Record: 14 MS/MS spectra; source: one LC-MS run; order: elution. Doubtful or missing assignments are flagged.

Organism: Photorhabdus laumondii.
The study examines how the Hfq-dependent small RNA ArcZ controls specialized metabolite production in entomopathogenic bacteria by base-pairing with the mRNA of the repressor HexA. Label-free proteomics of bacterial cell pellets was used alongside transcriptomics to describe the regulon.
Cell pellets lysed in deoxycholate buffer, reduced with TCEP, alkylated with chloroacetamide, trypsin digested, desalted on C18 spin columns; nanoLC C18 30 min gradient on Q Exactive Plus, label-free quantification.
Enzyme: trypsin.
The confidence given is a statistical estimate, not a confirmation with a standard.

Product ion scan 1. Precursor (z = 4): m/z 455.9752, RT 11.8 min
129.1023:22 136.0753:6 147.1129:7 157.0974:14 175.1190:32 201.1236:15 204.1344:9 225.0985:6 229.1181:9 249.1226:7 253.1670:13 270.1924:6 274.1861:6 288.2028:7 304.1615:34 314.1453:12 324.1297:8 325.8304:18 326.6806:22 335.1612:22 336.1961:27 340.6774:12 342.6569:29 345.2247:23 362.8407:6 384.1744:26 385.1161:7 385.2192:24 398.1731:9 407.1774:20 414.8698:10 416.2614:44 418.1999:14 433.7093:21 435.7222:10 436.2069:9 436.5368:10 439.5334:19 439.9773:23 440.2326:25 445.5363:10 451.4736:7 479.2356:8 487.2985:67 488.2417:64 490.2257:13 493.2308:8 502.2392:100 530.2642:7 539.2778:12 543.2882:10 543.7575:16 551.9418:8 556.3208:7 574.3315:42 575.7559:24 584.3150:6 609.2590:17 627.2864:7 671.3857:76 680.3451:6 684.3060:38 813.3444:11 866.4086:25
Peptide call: no peptide assigned
Observed mass: 1819.872 Da

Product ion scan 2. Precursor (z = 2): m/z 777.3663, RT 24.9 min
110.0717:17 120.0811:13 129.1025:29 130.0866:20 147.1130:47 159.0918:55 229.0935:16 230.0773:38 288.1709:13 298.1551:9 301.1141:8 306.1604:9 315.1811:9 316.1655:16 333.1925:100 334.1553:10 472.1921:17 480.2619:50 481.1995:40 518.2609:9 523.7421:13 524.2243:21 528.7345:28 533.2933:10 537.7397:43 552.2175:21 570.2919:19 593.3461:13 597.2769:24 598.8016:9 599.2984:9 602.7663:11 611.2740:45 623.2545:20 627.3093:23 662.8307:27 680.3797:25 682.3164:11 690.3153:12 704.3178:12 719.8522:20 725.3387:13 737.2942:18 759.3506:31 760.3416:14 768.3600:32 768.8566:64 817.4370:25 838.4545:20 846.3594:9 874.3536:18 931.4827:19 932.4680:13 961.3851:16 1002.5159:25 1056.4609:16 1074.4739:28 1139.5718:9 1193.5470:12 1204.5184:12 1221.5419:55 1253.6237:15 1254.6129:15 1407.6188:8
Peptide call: none found
Observed mass: 1552.718 Da

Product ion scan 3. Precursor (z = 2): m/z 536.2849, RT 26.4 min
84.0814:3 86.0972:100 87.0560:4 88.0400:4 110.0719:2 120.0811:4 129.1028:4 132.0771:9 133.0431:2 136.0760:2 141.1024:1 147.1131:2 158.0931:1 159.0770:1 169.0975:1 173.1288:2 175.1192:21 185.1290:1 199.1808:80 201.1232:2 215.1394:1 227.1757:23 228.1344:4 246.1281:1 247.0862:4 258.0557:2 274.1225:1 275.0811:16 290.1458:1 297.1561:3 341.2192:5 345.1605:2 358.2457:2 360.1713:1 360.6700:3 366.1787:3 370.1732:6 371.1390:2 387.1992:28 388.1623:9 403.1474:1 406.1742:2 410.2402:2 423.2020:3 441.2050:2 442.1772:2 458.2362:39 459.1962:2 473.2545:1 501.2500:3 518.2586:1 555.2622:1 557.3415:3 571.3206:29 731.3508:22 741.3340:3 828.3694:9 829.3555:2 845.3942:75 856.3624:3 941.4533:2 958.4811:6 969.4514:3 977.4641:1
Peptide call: unknown
Observed mass: 1070.555 Da

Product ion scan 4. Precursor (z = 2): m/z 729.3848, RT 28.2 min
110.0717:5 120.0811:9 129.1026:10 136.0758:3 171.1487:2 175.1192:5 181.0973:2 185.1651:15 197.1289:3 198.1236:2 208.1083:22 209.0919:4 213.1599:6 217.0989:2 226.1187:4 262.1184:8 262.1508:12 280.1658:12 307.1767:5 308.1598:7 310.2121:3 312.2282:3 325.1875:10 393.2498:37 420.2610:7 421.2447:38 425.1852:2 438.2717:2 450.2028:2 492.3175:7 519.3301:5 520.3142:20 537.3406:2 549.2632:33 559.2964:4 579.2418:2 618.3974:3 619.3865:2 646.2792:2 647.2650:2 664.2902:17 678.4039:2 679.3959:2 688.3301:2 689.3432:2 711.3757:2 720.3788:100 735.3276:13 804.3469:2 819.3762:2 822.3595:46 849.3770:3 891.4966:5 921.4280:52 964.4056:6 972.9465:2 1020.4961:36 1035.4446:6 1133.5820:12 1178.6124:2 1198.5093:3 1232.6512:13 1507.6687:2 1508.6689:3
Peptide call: no peptide assigned
Observed mass: 1456.755 Da

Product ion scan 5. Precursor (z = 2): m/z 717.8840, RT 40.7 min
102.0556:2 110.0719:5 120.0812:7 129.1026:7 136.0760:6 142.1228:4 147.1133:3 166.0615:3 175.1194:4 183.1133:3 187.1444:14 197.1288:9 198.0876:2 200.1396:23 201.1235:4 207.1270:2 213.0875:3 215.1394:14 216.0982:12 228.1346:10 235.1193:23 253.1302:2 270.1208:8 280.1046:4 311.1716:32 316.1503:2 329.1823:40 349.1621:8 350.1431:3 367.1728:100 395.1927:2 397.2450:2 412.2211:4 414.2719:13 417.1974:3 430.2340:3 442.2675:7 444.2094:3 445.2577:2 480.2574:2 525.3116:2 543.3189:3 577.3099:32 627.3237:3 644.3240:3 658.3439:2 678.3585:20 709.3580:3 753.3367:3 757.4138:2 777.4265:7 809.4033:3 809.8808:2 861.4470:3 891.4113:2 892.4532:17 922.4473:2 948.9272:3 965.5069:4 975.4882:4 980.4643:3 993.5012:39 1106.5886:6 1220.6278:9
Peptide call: unassigned
Observed mass: 1433.753 Da

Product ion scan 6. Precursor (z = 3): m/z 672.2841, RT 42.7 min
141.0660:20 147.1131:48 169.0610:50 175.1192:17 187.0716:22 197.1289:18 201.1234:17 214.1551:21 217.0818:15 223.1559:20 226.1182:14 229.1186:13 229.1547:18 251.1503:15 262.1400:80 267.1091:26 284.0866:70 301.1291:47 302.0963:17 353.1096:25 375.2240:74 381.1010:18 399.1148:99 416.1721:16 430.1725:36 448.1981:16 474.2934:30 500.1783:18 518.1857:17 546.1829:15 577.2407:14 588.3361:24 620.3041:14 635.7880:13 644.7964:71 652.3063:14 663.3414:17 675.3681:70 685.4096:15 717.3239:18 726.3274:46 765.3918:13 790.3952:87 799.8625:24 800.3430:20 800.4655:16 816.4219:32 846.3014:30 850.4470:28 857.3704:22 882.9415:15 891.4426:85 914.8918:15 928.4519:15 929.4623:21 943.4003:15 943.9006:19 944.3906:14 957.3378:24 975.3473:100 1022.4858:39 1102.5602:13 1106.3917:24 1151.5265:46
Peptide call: unidentified
Observed mass: 2013.830 Da

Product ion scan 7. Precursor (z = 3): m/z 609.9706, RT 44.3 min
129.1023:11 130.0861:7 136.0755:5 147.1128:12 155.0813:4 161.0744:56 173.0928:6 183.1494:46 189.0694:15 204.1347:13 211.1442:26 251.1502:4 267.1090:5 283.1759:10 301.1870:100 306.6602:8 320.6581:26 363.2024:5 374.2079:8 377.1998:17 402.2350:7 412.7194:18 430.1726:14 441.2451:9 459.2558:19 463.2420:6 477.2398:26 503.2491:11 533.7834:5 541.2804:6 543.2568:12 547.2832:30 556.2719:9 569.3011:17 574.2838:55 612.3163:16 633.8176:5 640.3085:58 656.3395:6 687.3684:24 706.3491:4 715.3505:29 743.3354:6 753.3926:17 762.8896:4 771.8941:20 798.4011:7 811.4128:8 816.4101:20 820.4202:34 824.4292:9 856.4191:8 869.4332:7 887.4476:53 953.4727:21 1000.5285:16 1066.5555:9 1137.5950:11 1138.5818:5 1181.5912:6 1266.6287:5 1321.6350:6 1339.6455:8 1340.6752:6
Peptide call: not identified
Observed mass: 1826.890 Da

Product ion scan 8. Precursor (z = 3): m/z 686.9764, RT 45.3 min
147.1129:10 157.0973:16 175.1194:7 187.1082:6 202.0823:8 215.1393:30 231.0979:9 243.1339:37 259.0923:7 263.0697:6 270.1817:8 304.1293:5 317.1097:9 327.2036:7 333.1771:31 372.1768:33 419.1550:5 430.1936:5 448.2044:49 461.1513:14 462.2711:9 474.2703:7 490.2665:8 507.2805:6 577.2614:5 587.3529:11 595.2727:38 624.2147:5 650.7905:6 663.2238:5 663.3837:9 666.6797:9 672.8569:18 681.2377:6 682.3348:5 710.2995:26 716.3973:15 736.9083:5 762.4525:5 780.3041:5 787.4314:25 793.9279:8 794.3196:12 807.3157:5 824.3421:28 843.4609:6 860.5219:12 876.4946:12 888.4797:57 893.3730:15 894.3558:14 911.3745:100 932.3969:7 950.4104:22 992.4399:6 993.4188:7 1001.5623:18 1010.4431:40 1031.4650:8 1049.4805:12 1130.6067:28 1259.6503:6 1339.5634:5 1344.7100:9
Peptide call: no peptide assigned
Observed mass: 2057.907 Da

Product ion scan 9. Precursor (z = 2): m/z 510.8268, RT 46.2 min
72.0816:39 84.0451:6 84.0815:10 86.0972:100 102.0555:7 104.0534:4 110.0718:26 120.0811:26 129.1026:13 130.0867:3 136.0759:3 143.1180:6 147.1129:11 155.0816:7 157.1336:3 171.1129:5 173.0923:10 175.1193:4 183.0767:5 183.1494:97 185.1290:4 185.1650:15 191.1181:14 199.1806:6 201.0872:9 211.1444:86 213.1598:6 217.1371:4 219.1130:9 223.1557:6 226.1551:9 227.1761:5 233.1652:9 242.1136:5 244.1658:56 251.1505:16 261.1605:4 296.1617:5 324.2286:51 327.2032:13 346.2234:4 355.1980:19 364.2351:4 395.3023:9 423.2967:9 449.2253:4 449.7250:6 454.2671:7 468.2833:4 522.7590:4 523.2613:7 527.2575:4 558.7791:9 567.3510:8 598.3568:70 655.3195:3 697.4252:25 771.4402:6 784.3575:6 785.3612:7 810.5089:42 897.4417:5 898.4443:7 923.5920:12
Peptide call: not identified
Observed mass: 1019.639 Da

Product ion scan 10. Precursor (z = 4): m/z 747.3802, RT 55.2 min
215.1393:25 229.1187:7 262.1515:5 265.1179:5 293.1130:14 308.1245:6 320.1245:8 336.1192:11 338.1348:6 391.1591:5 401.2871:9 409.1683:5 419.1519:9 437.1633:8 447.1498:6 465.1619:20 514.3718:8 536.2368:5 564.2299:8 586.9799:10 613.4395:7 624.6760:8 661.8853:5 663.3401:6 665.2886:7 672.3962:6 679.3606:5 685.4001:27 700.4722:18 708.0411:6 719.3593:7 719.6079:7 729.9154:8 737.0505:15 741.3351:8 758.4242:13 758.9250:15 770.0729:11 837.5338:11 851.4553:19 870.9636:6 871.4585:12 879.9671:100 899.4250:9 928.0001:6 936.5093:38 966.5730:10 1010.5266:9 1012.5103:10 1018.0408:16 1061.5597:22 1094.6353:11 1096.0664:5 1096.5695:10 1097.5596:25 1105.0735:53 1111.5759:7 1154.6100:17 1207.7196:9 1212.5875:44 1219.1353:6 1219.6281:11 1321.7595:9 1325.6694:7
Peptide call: unknown
Observed mass: 2985.492 Da

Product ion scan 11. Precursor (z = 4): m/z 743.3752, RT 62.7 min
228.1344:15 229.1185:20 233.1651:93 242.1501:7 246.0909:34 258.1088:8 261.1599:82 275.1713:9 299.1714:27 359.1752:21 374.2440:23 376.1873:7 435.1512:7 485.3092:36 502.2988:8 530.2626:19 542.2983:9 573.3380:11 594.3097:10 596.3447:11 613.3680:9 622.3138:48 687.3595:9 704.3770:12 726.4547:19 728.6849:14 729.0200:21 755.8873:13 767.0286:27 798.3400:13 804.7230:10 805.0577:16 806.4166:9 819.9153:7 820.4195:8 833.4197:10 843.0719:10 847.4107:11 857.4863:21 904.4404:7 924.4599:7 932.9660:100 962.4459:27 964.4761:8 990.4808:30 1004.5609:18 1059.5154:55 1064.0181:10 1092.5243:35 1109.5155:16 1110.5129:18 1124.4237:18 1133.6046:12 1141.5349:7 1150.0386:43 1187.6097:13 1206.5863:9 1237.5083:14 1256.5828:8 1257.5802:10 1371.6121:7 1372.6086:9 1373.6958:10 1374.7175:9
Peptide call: unidentified
Observed mass: 2969.472 Da

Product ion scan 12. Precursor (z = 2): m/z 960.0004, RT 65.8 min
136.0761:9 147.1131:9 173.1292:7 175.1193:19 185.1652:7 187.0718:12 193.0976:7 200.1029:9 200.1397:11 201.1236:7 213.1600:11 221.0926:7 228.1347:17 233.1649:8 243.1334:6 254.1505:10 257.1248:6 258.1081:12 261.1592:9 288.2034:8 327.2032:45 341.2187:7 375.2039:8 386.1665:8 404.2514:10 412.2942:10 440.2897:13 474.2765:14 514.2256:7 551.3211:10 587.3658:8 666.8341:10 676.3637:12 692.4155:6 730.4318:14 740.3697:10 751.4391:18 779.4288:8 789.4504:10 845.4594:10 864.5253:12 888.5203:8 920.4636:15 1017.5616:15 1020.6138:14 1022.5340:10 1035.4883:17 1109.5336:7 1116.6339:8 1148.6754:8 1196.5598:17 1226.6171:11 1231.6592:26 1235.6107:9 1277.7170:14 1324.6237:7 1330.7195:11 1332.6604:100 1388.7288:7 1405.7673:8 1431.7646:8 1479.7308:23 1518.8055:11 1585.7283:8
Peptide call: DAAQQQEQGVISLFGSIK
Conf.: 99%
Close rivals: none
Elemental formula: C83H135N23O29
Backbone bonds with an ion: 12 of 17
Observed mass: 1917.986 Da
Residues whose order the peaks leave open: D1-A2, G9-V10, S12-L13, G15-I17
Annotated peaks: y1+ = 147.1131 | y4+ = 404.2514 | y5+ = 551.3211 | y7+ = 751.4391 | y8+ = 864.5253 | y10+ = 1020.6138 | y11+ = 1148.6754 | y12+ = 1277.7170 | y13+ = 1405.7673 | b2+ = 187.0718 | b3+ = 258.1081 | b4+ = 386.1665 | b5+ = 514.2256 | y13-NH3+ = 1388.7288

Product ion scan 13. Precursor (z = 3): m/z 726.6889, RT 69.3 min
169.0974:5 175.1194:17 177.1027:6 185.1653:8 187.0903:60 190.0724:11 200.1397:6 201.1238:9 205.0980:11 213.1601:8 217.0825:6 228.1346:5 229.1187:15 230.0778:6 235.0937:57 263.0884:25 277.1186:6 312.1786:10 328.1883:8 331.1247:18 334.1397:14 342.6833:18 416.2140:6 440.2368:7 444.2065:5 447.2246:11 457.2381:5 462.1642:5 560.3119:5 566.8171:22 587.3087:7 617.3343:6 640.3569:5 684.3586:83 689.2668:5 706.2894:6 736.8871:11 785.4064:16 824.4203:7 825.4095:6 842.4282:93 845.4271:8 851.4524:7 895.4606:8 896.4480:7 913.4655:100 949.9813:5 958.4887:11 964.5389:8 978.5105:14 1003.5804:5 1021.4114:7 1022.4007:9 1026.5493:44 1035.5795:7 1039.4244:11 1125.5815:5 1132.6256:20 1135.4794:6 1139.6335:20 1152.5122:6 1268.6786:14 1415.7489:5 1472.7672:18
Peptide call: not identified
Observed mass: 2177.045 Da

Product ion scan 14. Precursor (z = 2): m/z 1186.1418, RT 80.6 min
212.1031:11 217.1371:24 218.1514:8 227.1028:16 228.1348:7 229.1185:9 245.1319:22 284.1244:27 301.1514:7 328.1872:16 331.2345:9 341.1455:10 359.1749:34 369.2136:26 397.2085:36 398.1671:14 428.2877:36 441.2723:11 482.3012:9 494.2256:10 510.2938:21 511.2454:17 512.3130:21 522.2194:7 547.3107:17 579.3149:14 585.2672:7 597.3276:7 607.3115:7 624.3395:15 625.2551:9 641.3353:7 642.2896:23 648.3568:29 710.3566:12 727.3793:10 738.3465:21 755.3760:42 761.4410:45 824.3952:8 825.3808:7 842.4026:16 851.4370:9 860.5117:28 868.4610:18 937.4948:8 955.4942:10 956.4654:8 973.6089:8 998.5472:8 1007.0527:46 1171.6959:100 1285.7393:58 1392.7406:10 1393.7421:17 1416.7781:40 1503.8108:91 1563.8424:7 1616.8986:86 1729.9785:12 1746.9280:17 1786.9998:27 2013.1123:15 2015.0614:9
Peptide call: unknown
Observed mass: 2370.269 Da